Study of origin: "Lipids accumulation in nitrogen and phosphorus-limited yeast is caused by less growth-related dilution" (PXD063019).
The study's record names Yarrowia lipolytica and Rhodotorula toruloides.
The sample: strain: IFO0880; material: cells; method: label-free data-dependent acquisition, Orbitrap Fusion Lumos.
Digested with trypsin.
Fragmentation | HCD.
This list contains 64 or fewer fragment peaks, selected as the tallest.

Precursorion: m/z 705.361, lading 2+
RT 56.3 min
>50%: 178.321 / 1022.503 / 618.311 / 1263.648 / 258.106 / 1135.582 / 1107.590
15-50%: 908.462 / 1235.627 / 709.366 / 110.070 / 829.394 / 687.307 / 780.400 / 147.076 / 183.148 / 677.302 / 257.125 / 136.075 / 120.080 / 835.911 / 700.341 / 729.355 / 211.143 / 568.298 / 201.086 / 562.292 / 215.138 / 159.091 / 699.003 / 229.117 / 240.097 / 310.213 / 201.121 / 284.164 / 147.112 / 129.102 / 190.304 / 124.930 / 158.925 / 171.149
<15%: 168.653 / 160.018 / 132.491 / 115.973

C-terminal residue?
Glutamine, Q.

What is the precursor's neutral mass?
The m/z less the proton mass (1.00728), all multiplied by 2, is 1408.707 Da.

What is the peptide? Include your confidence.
{"RYELFAQNLQQ": "99%"}

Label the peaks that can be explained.
120.080 = imm F, 136.075 = imm Y, 147.076 = y1, 257.125 = y2-H2O, 258.106 = y2-NH3, 562.292 = b4, 568.298 = b9++, 709.366 = b5, 780.400 = b6, 908.462 = b7, 1022.503 = b8, 1107.590 = a9, 1135.582 = b9, 1263.648 = b10

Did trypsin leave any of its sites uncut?
Yes; the enzyme missed 1, after R1.

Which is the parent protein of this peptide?
RHTO0S01e14246g1_1 (RHTO0S_01e14246g, A0A061AEV6, Rhodotorula toruloides), residues 773 to 783; it is shared, with other genes numbering 1.